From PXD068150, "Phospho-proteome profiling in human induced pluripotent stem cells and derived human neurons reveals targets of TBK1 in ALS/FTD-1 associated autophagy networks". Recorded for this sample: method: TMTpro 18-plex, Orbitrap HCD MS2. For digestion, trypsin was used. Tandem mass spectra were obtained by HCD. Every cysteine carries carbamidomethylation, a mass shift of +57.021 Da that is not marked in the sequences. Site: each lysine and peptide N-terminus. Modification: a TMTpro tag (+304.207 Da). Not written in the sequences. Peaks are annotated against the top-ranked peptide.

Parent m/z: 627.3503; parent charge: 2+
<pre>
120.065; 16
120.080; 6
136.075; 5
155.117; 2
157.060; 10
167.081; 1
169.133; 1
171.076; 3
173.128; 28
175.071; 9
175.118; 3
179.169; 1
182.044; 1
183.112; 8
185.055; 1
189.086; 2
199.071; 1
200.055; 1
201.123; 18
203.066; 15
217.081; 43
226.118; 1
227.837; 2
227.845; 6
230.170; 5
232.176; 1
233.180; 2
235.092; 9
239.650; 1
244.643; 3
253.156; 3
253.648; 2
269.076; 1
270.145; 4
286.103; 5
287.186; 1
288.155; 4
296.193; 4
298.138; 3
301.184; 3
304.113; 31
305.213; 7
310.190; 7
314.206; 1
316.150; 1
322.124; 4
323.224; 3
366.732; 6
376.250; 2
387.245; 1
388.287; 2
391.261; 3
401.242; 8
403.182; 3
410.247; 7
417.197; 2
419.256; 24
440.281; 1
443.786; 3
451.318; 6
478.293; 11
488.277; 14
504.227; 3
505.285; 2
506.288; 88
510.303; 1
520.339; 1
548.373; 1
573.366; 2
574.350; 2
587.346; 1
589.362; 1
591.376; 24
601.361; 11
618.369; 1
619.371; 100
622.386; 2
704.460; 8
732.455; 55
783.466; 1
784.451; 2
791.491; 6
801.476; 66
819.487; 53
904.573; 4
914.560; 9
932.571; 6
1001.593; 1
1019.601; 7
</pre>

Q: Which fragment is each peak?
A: 120.065 = y1+ +T, 235.092 = y2+ +D, 322.124 = y3+ +S, 419.256 = b1+ +N, 506.288 = b2+ +S, 619.371 = b3+ +L, 732.455 = b4+ +L, 819.487 = b5+ +S, 932.571 = b6+ +L, 1019.601 = b7+ +S, 217.081 = y2-H2O+, 304.113 = y3-H2O+, 417.197 = y4-H2O+, 504.227 = y5-H2O+, 488.277 = b2-H2O+, 601.361 = b3-H2O+, 801.476 = b5-H2O+, 914.560 = b6-H2O+, 1001.593 = b7-H2O+, 391.261 = a1+, 478.293 = a2+, 591.376 = a3+, 704.460 = a4+, 791.491 = a5+, 904.573 = a6+, 173.128 = int SL-CO, 175.071 = int SD-CO, 183.112 = int SL-H2O, 185.055 = int SD-H2O, 201.123 = int SL, 203.066 = int SD, 270.145 = int SLS-H2O, 288.155 = int SLS, 298.138 = int LSD-H2O, 314.206 = int SLL, 316.150 = int LSD, 403.182 = int SLSD, 305.213 = intact tag

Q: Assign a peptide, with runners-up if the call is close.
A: NSLLSLSDT (confidence 99%)

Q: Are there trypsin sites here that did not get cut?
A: No missed sites.

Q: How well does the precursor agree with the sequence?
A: The error is +2.0 ppm relative to the theoretical m/z of 627.3490.